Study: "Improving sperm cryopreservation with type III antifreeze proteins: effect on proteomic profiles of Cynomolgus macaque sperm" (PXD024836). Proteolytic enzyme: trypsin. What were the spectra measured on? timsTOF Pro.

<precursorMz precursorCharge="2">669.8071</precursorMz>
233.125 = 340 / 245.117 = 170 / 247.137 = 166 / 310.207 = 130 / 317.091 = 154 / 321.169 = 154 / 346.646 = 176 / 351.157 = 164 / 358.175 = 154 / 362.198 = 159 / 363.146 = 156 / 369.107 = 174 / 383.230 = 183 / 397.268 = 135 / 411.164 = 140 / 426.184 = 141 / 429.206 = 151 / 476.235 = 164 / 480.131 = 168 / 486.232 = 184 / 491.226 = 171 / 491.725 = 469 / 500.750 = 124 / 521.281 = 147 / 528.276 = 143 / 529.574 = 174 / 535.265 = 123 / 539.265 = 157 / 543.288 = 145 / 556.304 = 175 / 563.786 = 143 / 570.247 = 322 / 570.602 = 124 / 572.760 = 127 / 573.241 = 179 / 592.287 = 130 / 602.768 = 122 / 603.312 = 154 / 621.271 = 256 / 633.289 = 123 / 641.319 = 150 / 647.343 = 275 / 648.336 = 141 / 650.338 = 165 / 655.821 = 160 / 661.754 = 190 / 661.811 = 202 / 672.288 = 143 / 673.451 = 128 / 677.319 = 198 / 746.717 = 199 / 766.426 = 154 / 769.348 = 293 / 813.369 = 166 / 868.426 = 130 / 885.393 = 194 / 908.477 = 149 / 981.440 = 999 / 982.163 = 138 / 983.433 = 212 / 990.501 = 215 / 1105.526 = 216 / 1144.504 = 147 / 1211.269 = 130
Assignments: 981.44 = y(8) | 491.23 = y(8)^2 | 1144.50 = y(9) | 572.76 = y(9)^2 | 358.18 = b(3) | 570.25 = b(5) | 983.43 = b(9)-H2O
Possible peptides:
* PPYPDTAC(+57.02)VYR - less likely, 30%
* none of these - more likely than not, 70%